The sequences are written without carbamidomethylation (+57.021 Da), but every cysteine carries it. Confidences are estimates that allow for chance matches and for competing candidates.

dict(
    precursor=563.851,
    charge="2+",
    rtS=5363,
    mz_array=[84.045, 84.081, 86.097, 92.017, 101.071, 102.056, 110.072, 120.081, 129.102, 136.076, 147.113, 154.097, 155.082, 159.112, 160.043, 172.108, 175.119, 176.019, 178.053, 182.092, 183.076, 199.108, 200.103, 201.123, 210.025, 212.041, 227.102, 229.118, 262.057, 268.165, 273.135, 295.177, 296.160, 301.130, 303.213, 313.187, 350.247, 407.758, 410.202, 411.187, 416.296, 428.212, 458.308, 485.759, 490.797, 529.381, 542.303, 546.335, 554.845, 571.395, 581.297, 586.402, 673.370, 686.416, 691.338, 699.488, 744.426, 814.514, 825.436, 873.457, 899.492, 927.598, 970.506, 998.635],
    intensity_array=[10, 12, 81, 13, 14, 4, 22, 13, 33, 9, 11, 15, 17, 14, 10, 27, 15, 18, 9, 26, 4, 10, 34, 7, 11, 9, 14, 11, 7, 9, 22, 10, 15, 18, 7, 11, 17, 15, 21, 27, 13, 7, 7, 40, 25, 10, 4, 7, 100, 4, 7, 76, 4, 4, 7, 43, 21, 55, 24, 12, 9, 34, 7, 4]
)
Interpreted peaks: {"y1": 147.113, "y2": 303.213, "y3": 416.296, "y4": 529.381, "y5": 586.402, "y6": 699.488, "y6^2": 350.247, "y7": 814.514, "y7^2": 407.758, "y8": 927.598, "y9": 998.635, "b2": 200.103, "b3": 313.187, "b4": 428.212, "b9^2": 490.797, "y1-H2O": 129.102, "b2-H2O": 182.092, "b2-NH3": 183.076, "b3-H2O": 295.177, "b3-NH3": 296.160, "b4-H2O": 410.202, "b4-NH3": 411.187, "b6-NH3": 581.297, "a1": 101.071, "a2": 172.108, "parent-H2O^2": 554.845, "internal ID-CO": 201.123, "internal ID": 229.118, "imm(Q-NH3)": 84.045, "imm(K-NH3)": 84.081, "imm(L/I)": 86.097}
Possible peptides:
  QAIDLGLLRK 0.50
  QALDLGLLRK 0.50

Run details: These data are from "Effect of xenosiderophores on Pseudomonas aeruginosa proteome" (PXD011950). Organism(s): Pseudomonas aeruginosa PAO1. The study asks how Pseudomonas aeruginosa changes its proteome when it senses siderophores made by other microbes (xenosiderophores). PAO1 was grown under iron starvation with or without different xenosiderophores, and cell lysates were analysed by shotgun proteomics in biological triplicates. The sample: strain: PAO1; material: cell lysate; medium: iron-starvation medium. The digest was prepared with trypsin. Recorded on Q Exactive.